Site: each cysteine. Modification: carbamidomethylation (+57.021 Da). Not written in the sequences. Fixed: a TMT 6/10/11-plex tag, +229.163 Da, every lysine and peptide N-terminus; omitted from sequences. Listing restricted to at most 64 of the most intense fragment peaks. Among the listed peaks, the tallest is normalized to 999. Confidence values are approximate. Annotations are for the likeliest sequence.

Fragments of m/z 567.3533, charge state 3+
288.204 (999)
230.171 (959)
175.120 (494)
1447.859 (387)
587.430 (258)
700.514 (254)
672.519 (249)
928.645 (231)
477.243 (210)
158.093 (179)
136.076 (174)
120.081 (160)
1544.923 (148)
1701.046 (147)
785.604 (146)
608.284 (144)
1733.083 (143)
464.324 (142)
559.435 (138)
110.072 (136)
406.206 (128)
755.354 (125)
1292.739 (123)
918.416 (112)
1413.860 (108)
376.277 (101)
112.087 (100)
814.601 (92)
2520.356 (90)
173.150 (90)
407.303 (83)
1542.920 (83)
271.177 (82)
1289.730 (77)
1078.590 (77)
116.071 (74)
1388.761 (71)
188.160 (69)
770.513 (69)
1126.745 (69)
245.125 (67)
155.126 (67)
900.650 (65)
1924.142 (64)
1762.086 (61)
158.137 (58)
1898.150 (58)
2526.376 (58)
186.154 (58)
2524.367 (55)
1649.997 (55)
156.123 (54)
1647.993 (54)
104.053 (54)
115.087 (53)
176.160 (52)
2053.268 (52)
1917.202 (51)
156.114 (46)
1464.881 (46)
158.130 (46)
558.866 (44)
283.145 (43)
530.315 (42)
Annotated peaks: {"112.087": "R-17 immonium", "158.093": "y1-17", "175.120": "y1", "230.171": "tag ion", "271.177": "y2-17", "288.204": "y2", "407.303": "b3^2+", "464.324": "b4^2+", "559.435": "a1", "587.430": "b1", "672.519": "a2", "700.514": "b2", "785.604": "a3"}
Top hit: KLLNPTTADLR 0.99
Chemical formula: C70[13C]8H136N18[15N]2O21
Mass error: -1.0 ppm
Matched intensity: 46%
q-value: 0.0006
Protein's organism: Homo sapiens

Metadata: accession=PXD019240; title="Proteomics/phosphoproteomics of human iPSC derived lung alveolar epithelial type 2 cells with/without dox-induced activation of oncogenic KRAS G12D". Source species: Homo sapiens. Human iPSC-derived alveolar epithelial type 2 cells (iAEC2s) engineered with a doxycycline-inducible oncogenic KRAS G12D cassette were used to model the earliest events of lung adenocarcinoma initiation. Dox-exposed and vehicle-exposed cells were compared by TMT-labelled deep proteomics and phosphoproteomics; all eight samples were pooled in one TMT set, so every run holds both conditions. Sample conditions: strain: iPSC line with NKX2-1 GFP and SFTPC tdTomato reporters; material: iPSC-derived alveolar epithelial type 2 cells; genotype: doxycycline-inducible KRAS G12D in AAVS1; extract: whole proteome; tmt mix: doxycycline vs vehicle. Protease for the digest: trypsin. The instrument in this experiment was Q Exactive HF-X. Processing: isotope clusters collapsed and converted to charge 1; other peaks left as measured.